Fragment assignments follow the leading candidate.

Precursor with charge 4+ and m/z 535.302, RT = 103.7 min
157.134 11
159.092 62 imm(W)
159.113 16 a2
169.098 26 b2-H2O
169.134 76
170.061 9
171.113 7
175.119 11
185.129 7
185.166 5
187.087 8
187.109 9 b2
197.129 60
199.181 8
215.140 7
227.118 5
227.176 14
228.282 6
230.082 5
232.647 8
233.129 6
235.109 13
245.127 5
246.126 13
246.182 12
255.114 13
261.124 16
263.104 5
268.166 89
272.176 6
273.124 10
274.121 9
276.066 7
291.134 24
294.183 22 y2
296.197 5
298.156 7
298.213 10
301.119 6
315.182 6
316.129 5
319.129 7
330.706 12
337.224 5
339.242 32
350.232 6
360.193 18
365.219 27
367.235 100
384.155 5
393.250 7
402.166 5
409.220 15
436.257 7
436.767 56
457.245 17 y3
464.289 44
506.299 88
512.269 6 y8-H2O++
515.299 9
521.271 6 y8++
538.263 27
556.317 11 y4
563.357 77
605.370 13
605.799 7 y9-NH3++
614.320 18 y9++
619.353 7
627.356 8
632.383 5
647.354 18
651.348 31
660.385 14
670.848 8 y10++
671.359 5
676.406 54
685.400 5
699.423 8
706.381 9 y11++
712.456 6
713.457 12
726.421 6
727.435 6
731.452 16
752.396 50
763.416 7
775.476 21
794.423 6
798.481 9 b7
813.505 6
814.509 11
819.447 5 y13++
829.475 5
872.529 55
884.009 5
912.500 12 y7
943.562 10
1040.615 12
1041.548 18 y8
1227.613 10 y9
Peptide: VSWKLIALWENNKVYFK, probability 99%
Elemental formula: C105H156N24O24
Calculated monoisotopic mass: 2137.1724 Da
Precursor neutral mass: 2137.179 Da
Order taken from the database: V1-S2, W3-K4, N11-K13, F16-K17

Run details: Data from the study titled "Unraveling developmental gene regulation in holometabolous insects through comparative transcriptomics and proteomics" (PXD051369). Taxon: Bombyx mori. Sample conditions: material: whole animal; time: pupa, day 3 post-pupation; stage: pupa. Digestion of the proteins employed trypsin. For these measurements the instrument was Orbitrap Exploris 480 and fragmentation was done by HCD.